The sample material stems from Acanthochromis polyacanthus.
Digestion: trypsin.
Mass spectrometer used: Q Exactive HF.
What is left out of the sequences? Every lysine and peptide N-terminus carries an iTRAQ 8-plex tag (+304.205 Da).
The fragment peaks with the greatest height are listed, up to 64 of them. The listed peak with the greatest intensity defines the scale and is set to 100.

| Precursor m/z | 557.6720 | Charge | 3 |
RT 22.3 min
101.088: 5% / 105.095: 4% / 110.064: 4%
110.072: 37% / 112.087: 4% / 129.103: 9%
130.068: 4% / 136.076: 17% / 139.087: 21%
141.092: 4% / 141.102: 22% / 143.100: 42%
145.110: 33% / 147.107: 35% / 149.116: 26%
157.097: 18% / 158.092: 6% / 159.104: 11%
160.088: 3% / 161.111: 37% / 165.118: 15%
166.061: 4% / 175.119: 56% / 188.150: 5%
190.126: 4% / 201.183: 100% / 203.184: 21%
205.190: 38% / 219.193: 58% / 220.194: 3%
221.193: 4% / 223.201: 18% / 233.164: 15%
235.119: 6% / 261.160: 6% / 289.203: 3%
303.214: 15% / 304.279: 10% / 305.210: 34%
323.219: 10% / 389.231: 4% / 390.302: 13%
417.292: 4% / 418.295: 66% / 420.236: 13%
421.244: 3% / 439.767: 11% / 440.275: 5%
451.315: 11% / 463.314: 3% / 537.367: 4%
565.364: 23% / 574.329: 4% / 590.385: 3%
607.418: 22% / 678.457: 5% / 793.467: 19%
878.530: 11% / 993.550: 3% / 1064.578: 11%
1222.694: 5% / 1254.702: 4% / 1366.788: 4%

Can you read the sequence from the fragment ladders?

For the precursor at m/z 557.6720 in charge state 3+, the neutral mass is 1669.994 Da.

y series, reading in from the C-terminus, initial value water plus a proton (19.018):
y1 175.119: +156.101 = R
y2 607.418: +432.299 = K(+304.21)
y 878.530: +271.112 = a mass that would fit D + R
y 993.550: +115.020 = D
MH+ - last y ion: 677.45 = an unassigned stretch

b series (read from the N-terminus; start 1.007, a proton):
b1 418.295: +417.288 = L/I with the terminal +304.21
b2 565.364: +147.069 = F
b3 678.457: +113.093 = L/I
b4 793.467: +115.010 = D
b 1064.578: +271.111 = a mass that would fit D + R
Spacing between the final b ion and MH+ minus water: 588.41 = a mass that would fit K(+304.21) + R

Partial sequence: LFLD(271.111 Da)KR. Leu and Ile weigh the same, so both are written L.

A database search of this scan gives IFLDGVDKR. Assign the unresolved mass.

GVD accounts for the 271.111 gap (calc. 271.117).
Peptide mass: 1669.998 Da (calculated).

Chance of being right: 0.99
Assigned peaks: {"175.119": "y1", "607.418": "y2", "878.530": "y5", "439.767": "y5^2", "993.550": "y6", "418.295": "b1", "565.364": "b2", "678.457": "b3", "793.467": "b4", "1064.578": "b7", "158.092": "y1-NH3", "590.385": "y2-NH3", "390.302": "a1", "537.367": "a2", "112.087": "R-NH3 immonium", "305.210": "whole tag"}